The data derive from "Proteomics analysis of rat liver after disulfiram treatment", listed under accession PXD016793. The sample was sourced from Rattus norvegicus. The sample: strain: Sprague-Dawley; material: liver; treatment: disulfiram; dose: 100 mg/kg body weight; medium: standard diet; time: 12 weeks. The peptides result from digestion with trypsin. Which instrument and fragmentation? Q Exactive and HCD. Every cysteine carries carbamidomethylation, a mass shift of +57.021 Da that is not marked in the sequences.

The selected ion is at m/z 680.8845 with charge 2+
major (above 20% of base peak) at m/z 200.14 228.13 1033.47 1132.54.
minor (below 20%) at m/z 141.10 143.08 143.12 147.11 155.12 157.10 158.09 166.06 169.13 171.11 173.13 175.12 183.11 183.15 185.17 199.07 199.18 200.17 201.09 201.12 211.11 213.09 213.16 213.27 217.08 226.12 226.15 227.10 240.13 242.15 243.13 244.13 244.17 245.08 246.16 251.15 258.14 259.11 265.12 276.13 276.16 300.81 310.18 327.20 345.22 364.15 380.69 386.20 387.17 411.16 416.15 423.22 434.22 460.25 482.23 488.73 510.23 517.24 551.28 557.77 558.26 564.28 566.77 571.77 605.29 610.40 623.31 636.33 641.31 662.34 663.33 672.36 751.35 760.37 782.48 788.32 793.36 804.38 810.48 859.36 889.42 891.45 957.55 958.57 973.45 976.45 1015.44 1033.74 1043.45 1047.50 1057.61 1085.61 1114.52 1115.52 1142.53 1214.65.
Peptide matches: {"RLQVLAEFQEK": "probable"}
Mods: none
Precursor mass error: +2.5 ppm
Bond coverage: 5 of 10
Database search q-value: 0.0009
Order not fixed by the main ion series: R1-L5, A6-E7
Ion assignments: 147.11 is y1; 258.14 is y2-H2O; 276.16 is y2; 386.20 is y3-H2O; 551.28 is y4; 610.40 is b5; 672.36 is parent-NH3^2+; 751.35 is y6; 810.48 is b7; 957.55 is b8; 1057.61 is a9; 1085.61 is b9; 1214.65 is b10